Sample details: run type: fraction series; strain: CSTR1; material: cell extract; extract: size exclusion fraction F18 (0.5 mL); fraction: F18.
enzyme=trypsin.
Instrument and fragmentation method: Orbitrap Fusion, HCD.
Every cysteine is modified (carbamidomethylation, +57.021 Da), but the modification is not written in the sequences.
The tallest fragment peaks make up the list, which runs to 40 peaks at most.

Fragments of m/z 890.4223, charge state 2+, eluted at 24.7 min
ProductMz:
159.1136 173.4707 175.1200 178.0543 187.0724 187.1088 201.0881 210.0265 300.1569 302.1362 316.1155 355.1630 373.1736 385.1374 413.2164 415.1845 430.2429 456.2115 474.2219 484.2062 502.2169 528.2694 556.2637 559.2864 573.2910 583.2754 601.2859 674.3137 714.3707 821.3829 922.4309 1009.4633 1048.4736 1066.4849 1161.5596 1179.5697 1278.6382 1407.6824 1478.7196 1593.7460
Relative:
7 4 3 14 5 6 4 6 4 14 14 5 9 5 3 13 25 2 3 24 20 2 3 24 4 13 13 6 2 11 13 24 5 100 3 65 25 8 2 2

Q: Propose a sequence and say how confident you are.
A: SVDAEVIGSTFDEPASR (99%)

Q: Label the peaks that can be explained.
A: 175.12 = y1, 430.24 = y4, 559.29 = y5, 674.31 = y6, 821.38 = y7, 922.43 = y8, 1009.46 = y9, 1066.48 = y10, 1179.57 = y11, 1278.64 = y12, 1407.68 = y13, 1478.72 = y14, 1593.75 = y15, 187.11 = b2, 302.14 = b3, 373.17 = b4, 502.22 = b5, 601.29 = b6, 714.37 = b7, 413.22 = y4-NH3, 1048.47 = y10-H2O, 1161.56 = y11-H2O, 355.16 = b4-H2O, 484.21 = b5-H2O, 583.28 = b6-H2O, 159.11 = a2, 474.22 = a5, 573.29 = a6, 187.07 = int(DA), 201.09 = int(AE), 300.16 = int(AEV), 316.12 = int(DAE), 415.18 = int(VDAE)

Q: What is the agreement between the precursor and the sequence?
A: Computed m/z 890.4234, giving -1.2 ppm error.